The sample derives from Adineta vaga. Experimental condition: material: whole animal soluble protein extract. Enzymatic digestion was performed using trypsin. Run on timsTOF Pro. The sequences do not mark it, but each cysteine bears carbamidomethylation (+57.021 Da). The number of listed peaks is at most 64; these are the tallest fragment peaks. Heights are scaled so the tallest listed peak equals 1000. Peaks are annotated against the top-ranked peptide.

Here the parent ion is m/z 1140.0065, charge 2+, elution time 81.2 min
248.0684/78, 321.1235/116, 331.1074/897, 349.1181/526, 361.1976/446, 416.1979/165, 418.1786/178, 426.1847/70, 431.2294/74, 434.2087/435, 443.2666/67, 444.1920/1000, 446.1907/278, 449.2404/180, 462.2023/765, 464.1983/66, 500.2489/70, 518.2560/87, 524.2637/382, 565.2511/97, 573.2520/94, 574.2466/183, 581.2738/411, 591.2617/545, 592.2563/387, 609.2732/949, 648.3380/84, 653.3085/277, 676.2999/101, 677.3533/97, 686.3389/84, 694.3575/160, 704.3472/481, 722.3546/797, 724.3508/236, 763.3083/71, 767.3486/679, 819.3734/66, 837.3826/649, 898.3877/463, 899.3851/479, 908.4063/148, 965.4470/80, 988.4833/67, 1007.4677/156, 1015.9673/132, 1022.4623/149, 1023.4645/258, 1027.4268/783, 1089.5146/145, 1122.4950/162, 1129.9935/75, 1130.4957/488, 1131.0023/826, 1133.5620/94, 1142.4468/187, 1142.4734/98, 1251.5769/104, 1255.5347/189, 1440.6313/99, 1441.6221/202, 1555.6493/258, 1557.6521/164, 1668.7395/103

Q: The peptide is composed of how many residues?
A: Peptide length = 18 residues.

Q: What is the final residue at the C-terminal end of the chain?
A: R = arginine.

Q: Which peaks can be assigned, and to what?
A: 361.20 y2, 524.26 y3, 1557.65 y12, 248.07 b2, 349.12 b3, 462.20 b4, 609.27 b5, 722.35 b6, 837.38 b7, 1022.46 b9, 1007.47 y16-H2O^2, 331.11 b3-H2O, 444.19 b4-H2O, 591.26 b5-H2O, 704.35 b6-H2O, 819.37 b7-H2O, 321.12 a3, 434.21 a4, 581.27 a5, 694.36 a6, 1131.00 precursor-H2O^2, 449.24 STIF internal

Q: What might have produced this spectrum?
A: CSTIFIDGQDIEM[+15.9949]NDYWR
Estimated confidence: good, 90%

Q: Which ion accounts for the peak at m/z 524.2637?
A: The ion y3 accounts for m/z 524.2637: the last 3 residues (YWR), charge 1+.

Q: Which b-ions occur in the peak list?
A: b2, b3, b4, b5, b6, b7 and b9.